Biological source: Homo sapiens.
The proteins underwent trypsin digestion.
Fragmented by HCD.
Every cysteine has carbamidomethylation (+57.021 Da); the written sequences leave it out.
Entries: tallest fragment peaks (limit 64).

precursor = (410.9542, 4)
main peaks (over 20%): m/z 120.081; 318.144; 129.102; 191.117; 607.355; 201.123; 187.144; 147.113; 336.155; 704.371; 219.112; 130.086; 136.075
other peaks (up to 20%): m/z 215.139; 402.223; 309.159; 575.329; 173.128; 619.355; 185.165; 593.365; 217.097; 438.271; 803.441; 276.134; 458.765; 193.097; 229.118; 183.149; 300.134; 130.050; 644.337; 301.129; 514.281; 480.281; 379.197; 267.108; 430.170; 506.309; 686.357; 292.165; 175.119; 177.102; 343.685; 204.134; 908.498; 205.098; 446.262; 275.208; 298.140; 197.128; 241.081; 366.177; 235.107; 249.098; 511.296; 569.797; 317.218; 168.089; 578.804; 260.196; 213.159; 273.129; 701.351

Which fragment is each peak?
{"147.113": "y1 +K", "275.208": "y2 +K", "438.271": "y3 +Y", "575.329": "y4 +H", "704.371": "y5 +E", "803.441": "y6 +V", "402.223": "y6^2", "458.765": "y7^2 +L", "235.107": "b2 +FS", "336.155": "b3 +T", "129.102": "y1-18", "130.086": "y1-17", "686.357": "y5-18", "343.685": "y5-18^2", "514.281": "y8-18^2", "578.804": "y9-18^2", "217.097": "b2-18", "318.144": "b3-18", "185.165": "int. LV-28", "201.123": "int. VE-28", "213.159": "int. LV", "229.118": "int. VE", "249.098": "int. EH-18", "267.108": "int. EH", "292.165": "int. YK", "301.129": "int. HY", "366.177": "int. VEH", "430.170": "int. EHY", "120.081": "immonium F", "136.075": "immonium Y"}

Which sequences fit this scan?
FSTMEELVEHYKK [very high, 99%]